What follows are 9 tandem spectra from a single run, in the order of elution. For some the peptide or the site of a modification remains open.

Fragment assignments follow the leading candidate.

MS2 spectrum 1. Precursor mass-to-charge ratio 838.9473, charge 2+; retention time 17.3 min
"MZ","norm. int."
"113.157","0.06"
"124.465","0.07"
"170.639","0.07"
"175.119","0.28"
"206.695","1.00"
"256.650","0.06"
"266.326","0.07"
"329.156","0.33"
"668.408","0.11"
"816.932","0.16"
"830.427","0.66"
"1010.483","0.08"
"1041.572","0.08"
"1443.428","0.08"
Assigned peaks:
mz,ion
175.119,y1
668.408,y6
329.156,b3
830.427,precursor-NH3++
Putative peptide: RGDVAGHTTNPPTVVR 60%

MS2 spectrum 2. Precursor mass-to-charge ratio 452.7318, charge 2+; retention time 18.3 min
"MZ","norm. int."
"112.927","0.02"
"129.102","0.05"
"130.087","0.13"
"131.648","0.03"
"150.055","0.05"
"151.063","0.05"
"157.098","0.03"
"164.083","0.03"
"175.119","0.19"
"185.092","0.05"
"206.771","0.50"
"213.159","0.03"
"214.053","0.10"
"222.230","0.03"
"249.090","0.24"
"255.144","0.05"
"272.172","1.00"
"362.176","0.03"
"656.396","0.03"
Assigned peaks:
mz,ion
175.119,y1
272.172,y2
249.090,b2
362.176,b3
255.144,y2-NH3
185.092,b2-CH4SO
129.102,int. VG-CO
157.098,int. VG
213.159,int. LV
Putative peptide: TM[Oxidation]LVGDPR 99%
Molecular formula: C37H65N11O13S
Bonds covered: 4 of 7
Residues the ladder does not order: T1-M2, V4-D6

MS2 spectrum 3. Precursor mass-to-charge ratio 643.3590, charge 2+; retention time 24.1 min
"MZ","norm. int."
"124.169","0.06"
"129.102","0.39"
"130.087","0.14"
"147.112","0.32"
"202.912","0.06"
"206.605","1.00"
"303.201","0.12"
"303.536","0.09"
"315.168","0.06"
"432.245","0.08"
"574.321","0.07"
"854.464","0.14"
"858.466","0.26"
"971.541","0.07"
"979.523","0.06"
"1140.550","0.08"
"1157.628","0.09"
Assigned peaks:
mz,ion
147.112,y1
303.201,y3
432.245,y4
574.321,y6
858.466,y9
971.541,y10
1157.628,y12
315.168,b3
854.464,b9
129.102,y1-H2O
130.087,y1-NH3
Putative peptide: KGELGNLAAEGVK 99%
Molecular formula: C55H96N16O19
Bonds covered: 7 of 12
Residues the ladder does not order: G2-E3, G5-L7, G11-V12

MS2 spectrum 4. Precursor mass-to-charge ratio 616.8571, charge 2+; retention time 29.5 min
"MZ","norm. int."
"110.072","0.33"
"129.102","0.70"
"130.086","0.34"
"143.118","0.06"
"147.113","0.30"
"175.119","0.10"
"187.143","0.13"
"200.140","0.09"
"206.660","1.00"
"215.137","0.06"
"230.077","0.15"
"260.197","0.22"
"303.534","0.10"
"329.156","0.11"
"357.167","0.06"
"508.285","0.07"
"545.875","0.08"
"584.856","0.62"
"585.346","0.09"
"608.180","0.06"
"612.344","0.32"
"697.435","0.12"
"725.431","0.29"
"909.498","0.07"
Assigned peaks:
mz,ion
147.113,y1
260.197,y2
508.285,y4
329.156,b3
612.344,b6
725.431,b7
129.102,y1-H2O
130.086,y1-NH3
697.435,a7
584.856,precursor-CH4SO++
Putative peptide: RGDLVAIM[Oxidation]TLK 99%
Molecular formula: C53H97N15O16S
Bonds covered: 5 of 10
Residues the ladder does not order: R1-D3, L4-A6, M8-T9

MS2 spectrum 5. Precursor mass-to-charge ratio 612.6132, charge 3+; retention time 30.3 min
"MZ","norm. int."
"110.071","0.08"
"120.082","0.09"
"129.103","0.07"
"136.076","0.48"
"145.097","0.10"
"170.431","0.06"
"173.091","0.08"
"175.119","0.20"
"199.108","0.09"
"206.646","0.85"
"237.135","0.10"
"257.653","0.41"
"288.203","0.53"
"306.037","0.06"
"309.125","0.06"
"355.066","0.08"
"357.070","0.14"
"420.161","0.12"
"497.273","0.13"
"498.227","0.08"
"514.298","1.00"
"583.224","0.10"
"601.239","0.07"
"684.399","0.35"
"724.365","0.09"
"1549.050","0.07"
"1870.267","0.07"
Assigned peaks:
mz,ion
175.119,y1
288.203,y2
514.298,y4
257.653,y4++
684.399,y6
601.239,b5
497.273,y4-NH3
420.161,b4-H2O
583.224,b5-H2O
110.071,H immonium
136.076,Y immonium
Putative peptide: EGHNYYGDSEGLPELR 90%
Molecular formula: C79H114N22O29
Bonds covered: 5 of 15
Residues the ladder does not order: E1-Y5, Y6-E10, G11-L12, P13-E14

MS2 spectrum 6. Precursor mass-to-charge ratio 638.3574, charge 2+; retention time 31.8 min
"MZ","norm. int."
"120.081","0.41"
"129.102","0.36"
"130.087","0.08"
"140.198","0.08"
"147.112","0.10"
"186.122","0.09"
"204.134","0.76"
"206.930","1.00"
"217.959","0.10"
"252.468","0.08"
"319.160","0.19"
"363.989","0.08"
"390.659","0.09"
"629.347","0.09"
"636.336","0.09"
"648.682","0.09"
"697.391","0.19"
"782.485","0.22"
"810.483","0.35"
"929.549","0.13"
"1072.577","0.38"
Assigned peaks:
mz,ion
147.112,y1
204.134,y2
319.160,y3
636.336,y6
810.483,b8
1072.577,b10
129.102,y1-H2O
130.087,y1-NH3
186.122,y2-H2O
782.485,a8
629.347,precursor-H2O++
120.081,F immonium
Putative peptide: ARIEAVGIFDGK 99%
Molecular formula: C57H94N16O17
Bonds covered: 5 of 11
Residues the ladder does not order: A1-V6, G7-I8

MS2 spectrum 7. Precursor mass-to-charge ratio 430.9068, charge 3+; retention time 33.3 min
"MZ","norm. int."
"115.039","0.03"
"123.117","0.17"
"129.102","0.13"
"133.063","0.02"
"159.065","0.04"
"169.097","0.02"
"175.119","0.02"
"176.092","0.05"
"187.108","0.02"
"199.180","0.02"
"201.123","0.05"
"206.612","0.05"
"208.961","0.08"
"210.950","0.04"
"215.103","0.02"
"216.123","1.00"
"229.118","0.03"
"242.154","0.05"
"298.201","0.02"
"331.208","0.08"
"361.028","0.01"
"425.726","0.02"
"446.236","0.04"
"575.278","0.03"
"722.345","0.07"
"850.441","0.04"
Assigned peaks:
mz,ion
175.119,y1
331.208,y3
446.236,y4
575.278,y5
722.345,y6
850.441,y7
425.726,y7++
215.103,b2
187.108,a2
Putative peptide: VDIIKFEDGVR 99%
Molecular formula: C58H95N15O18
Bonds covered: 7 of 10
Residues the ladder does not order: V1-D2, G9-V10

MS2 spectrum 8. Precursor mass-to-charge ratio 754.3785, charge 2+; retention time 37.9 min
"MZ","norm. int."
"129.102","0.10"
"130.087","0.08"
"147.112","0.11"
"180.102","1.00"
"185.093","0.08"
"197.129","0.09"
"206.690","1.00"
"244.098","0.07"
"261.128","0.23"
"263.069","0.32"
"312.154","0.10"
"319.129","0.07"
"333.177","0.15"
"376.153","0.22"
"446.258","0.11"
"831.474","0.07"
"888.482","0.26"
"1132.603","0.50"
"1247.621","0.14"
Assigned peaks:
mz,ion
147.112,y1
333.177,y3
446.258,y4
888.482,y9
1132.603,y11
1247.621,y12
261.128,b2
376.153,b3
129.102,y1-H2O
130.087,y1-NH3
197.129,b2-CH4SO
312.154,b3-CH4SO
Putative peptide: IM[Oxidation]DPFGNSALIGEK 90%
Molecular formula: C66H106N16O22S
Bonds covered: 6 of 13
Residues the ladder does not order: I1-M2, P4-F5, G6-L10, G12-E13

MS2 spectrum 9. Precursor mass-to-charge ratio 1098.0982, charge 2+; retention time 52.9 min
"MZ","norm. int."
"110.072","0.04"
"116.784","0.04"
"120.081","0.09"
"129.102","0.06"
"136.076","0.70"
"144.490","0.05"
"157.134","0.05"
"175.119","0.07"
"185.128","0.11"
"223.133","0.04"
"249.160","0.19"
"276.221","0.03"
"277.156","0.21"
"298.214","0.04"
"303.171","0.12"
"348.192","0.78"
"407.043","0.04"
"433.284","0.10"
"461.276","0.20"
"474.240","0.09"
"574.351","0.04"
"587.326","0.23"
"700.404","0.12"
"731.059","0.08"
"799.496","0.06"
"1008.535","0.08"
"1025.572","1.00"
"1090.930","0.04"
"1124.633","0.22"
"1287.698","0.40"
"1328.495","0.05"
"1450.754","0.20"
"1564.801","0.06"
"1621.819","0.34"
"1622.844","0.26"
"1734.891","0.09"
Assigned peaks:
mz,ion
175.119,y1
474.240,y4
587.326,y5
700.404,y6
1025.572,y9
1124.633,y10
1287.698,y11
1450.754,y12
1564.801,y13
1621.819,y14
1734.891,y15
185.128,b2
348.192,b3
461.276,b4
574.351,b5
1008.535,y9-NH3
157.134,a2
136.076,Y immonium
Putative peptide: ALYILGNYYVPEVILGQNR 99%
Molecular formula: C103H159N25O28
Bonds covered: 13 of 18
Residues the ladder does not order: A1-L2, P11-V13, G16-N18

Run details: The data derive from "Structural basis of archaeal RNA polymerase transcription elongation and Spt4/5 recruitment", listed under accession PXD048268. The biological source of the sample is Pyrococcus furiosus. His-tag pulldown on MagneHis beads from lysed cells, acetone precipitation, SDS-PAGE with 23 gel slices, in-gel trypsin digestion, C18 nanoLC, Q Exactive HF DDA Top30; Mascot-merged results per lane. The sample: strain: HisOnly; material: His-tag affinity eluate from cell lysate; genotype: plasmid expressing 6xHis-tag only; treatment: pulldown bait: His-tag only (control); time: 12 hours growth; medium: half-strength SME with yeast extract, peptone, pyruvate; setting: 95 °C, anaerobic. enzyme=trypsin. The spectra were recorded on Q Exactive HF.